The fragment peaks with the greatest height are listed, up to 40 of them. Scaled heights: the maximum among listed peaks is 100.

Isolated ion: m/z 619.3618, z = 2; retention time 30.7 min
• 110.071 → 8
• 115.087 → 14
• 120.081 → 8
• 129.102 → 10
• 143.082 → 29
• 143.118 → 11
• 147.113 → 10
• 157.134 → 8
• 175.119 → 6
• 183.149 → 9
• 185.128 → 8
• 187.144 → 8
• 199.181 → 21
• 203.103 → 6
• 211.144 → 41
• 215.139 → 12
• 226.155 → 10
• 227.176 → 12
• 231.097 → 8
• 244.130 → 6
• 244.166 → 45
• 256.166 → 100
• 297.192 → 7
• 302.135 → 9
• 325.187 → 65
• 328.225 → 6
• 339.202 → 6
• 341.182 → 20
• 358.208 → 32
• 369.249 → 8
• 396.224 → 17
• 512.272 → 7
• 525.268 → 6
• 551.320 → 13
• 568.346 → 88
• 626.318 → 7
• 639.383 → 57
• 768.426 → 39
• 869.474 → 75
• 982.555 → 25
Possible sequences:
1) (+43.01)-VLLTEAPLNPK (confident)
Modified residues: carbamylation on the N-terminus
Chemical formula: C56H96N14O17
Calculated mass: 1236.7078 Da
Precursor mass error: +1.0 ppm
Explained intensity: 90%
Backbone bonds with an ion: 9 of 10
Measured neutral mass: 1236.709 Da
Fragment annotation:
a1: 115.09
y1-H2O: 129.10
b1: 143.08
y1: 147.11
internal-PL-CO: 183.15
internal-LT-CO: 187.14
internal-LL-CO: 199.18
internal-TE-CO: 203.10
internal-PL: 211.14
internal-LT: 215.14
y2-H2O: 226.16
internal-LL: 227.18
internal-TE: 231.10
y2: 244.17
b2: 256.17
internal-TEA: 302.14
internal-PLN: 325.19
internal-LLT: 328.23
y3-NH3: 341.18
y3: 358.21
b3: 369.25
internal-APLN: 396.22
y5-NH3: 551.32
y5: 568.35
y6: 639.38
y7: 768.43
y8: 869.47
y9: 982.56

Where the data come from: organism=Homo sapiens. The sample: clinical group: histologically normal; time: adult; material: lung; extract: basic reversed-phase peptide fractionation; method: basic reversed-phase fractionation, LTQ Orbitrap Velos; fraction: 20. Fragmentation technique: HCD.